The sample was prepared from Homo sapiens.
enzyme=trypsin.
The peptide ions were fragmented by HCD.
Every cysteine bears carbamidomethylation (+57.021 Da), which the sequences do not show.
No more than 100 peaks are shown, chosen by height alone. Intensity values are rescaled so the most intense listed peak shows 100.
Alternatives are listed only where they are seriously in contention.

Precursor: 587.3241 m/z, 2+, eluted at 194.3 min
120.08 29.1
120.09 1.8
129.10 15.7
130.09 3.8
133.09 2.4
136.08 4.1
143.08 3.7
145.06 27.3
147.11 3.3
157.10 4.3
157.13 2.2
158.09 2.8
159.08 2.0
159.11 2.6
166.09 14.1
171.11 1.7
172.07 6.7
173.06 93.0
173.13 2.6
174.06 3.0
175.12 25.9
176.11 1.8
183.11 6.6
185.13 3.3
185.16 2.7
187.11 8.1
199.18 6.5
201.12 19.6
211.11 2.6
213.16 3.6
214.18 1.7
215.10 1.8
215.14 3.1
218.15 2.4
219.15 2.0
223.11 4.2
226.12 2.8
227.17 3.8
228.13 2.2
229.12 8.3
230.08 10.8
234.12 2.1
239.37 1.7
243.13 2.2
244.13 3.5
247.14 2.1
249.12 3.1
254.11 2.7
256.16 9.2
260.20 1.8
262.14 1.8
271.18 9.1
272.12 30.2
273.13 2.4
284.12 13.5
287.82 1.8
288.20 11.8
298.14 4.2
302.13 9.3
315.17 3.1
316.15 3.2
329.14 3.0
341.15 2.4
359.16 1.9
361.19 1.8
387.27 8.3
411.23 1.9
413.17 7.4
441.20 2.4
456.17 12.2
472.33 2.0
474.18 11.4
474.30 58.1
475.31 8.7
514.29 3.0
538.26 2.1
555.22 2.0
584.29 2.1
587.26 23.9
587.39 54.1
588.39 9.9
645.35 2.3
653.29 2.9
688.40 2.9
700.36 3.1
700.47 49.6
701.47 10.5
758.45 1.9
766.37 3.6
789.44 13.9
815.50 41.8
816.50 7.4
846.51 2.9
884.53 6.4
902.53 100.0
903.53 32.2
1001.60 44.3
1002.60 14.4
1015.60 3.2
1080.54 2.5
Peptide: (carb)-Q(deam)VSDLISVLR, probability 99%
Monoisotopic mass: 1172.6401 Da | Intensity explained: 69% | Cleavages seen: 8 of 9 | From protein: Probable ATP-dependent RNA helicase DDX5 (DDX5, P17844) | Protein positions: 452-461 | Organism: Homo sapiens | Measured neutral mass: 1172.634 Da
What each peak is:
  175.12 y1+
  288.20 y2+
  387.27 y3+
  474.30 y4+
  700.47 y6+
  815.50 y7+
  902.53 y8+
  1001.60 y9+
  173.06 b1+
  272.12 b2+
  359.16 b3+
  474.18 b4+
  158.09 y1-NH3+
  271.18 y2-NH3+
  884.53 y8-H2O+
  254.11 b2-H2O+
  341.15 b3-H2O+
  456.17 b4-H2O+
  145.06 a1+
  244.13 a2+
  159.11 internal VS-CO
  173.13 internal IS-CO
  183.11 internal IS-H2O
  185.16 internal VL-CO
  187.11 internal VS
  199.18 internal LI-CO
  201.12 internal IS
  213.16 internal VL
  227.17 internal LI
  229.12 internal DL
  284.12 internal VSD-H2O
  298.14 internal SDL-H2O
  302.13 internal VSD
  316.15 internal SDL
  174.06 b1+ 13C
  273.13 b2+ 13C
  475.31 y4+ 13C
  701.47 y6+ 13C
  816.50 y7+ 13C
  903.53 y8+ 13C
  1002.60 y9+ 13C